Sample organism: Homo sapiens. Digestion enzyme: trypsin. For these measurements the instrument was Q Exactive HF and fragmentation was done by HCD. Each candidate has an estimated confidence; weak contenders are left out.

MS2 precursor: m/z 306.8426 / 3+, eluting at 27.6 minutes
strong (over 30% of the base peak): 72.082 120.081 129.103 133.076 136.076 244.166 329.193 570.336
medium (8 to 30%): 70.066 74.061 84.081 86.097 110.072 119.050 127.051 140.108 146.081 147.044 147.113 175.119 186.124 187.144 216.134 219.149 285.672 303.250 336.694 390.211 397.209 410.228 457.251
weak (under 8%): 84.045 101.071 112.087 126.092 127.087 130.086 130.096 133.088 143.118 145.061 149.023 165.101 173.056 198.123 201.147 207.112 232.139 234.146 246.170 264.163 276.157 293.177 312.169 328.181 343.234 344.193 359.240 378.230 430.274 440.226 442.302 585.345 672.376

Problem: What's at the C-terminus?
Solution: R (arginine).

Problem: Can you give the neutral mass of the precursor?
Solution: Neutral mass: 917.506 Da; formula: (m/z − 1.00728) × 3.

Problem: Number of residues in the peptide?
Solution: The peptide is 8 residues long.

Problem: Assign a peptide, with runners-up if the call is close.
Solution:
- VFSKQPGR (confidence 99%)

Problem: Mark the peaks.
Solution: immonium P = 70.066; immonium V = 72.082; immonium Q-NH3 = 84.045; immonium K-NH3 = 84.081; immonium Q = 101.071; immonium R-NH3 = 112.087; immonium F = 120.081; y3++ = 165.101; y1+ = 175.119; a2+ = 219.149; y2+ = 232.139; y5++ = 293.177; y3-NH3+ = 312.169; y6-NH3++ = 328.181; y3+ = 329.193; y6++ = 336.694; b6++ = 344.193; y7++ = 410.228; y4-NH3+ = 440.226; y4+ = 457.251; y5+ = 585.345; y6+ = 672.376

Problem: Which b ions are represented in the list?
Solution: b6.

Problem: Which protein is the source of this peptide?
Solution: Signal recognition particle subunit SRP54 (SRP54, P61011), residues 395 to 402.

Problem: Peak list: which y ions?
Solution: y1, y2, y3, y4, y5, y6 and y7.

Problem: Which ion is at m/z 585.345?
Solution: m/z 585.345 = y5+; the last 5 residues (KQPGR), charge 1+.